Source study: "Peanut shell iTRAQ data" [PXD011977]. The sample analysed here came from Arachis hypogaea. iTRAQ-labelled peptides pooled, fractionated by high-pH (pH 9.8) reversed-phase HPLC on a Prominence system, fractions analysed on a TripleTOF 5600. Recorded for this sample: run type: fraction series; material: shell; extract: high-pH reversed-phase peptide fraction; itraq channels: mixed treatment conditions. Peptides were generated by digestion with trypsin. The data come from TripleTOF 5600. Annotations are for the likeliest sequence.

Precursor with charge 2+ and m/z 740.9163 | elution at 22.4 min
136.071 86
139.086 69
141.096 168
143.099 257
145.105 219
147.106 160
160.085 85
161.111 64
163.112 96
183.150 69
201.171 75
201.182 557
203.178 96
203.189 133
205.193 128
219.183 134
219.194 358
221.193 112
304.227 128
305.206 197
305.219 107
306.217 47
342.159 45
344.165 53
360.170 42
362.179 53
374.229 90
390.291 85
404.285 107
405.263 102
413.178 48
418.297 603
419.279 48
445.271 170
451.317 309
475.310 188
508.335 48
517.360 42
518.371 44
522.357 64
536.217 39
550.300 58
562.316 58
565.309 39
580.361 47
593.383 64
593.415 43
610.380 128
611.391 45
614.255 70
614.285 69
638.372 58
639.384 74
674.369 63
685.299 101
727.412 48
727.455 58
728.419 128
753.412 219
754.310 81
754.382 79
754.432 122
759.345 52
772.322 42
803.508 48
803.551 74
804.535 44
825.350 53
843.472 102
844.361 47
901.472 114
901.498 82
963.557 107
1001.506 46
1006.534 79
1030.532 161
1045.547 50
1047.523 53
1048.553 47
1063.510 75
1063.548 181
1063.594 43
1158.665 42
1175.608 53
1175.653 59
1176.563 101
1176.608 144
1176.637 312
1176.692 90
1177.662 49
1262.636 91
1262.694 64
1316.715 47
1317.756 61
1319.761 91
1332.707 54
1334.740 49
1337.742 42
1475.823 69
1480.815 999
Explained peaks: b_1 = 418.30, y_1 = 451.32, y_3 = 728.42, b_4 = 753.41, b_6 = 1030.53, y_6-H2O = 1045.55, y_6 = 1063.55
Proposed peptide: [iTRAQ8plex]-LSTM[Oxidation]NYK[iTRAQ8plex]
Probability correct: 45%
Other candidates: [iTRAQ8plex]-IGN[Deamidated]YGYGK[iTRAQ8plex] (15%)